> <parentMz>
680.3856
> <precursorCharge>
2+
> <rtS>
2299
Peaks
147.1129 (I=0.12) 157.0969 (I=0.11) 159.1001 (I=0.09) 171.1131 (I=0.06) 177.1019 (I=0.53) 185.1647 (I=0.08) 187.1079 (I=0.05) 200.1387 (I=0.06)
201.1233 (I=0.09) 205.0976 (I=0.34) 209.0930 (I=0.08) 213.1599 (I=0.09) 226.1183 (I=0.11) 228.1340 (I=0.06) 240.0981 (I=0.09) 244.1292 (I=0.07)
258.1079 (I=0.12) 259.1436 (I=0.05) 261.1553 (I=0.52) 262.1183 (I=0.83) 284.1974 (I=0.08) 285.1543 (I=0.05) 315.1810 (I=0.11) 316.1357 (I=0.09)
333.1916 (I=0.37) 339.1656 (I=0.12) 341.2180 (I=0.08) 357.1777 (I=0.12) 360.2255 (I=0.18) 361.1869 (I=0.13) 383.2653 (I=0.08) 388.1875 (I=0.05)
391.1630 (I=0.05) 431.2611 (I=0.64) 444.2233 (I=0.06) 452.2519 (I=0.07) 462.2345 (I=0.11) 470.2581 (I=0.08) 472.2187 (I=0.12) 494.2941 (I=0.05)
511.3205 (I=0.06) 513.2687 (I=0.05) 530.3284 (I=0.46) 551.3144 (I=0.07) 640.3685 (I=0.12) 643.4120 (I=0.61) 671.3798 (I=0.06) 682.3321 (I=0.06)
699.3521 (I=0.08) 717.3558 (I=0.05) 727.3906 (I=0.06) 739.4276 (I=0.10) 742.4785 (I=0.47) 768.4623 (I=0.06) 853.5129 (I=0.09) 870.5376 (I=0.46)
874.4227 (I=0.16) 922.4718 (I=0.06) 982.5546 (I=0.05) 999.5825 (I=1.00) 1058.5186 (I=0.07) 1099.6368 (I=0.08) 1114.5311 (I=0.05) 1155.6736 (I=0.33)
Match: GFGVEQVIVAVNK
Probability: 0.99
Runners-up: none
Calculated monoisotopic mass: 1358.7558 Da | Explained intensity: 81% | Bond coverage: 11 of 12
Assignments: 147.1129 -> y1 +K | 261.1553 -> y2 +N | 360.2255 -> y3 +V | 431.2611 -> y4 +A | 530.3284 -> y5 +V | 643.4120 -> y6 +I | 742.4785 -> y7 +V | 870.5376 -> y8 +Q | 999.5825 -> y9 +E | 1155.6736 -> y11 +GV | 205.0976 -> b2 +GF | 262.1183 -> b3 +G | 361.1869 -> b4 +V | 717.3558 -> b7 +EQV | 244.1292 -> y2-NH3 | 853.5129 -> y8-NH3 | 472.2187 -> b5-H2O | 699.3521 -> b7-H2O | 177.1019 -> a2 | 333.1916 -> a4 | 671.3798 -> precursor-H2O++ | 157.0969 -> int GV | 171.1131 -> int VA | 185.1647 -> int VI-CO | 200.1387 -> int QV-CO | 213.1599 -> int VI | 228.1340 -> int QV | 240.0981 -> int EQ-H2O | 258.1079 -> int EQ | 284.1974 -> int IVA | 285.1543 -> int AVN | 339.1656 -> int VEQ-H2O | 341.2180 -> int QVI | 357.1777 -> int VEQ | 383.2653 -> int VIVA | 470.2581 -> int EQVI

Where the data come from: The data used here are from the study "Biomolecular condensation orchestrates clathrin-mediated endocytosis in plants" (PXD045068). Organism: Arabidopsis thaliana. The study asks how the disordered TPLATE complex subunits AtEH1 and AtEH2 drive biomolecular condensation during clathrin-mediated endocytosis in plants. Proximity labelling with AtEH1 fused to TurboID in Arabidopsis cell suspension cultures identified proximal proteins, compared against a large set of TurboID experiments with unrelated baits. Sample conditions: strain: PSB-D; material: cell suspension culture. The sample was digested using trypsin. Which instrument? Q Exactive.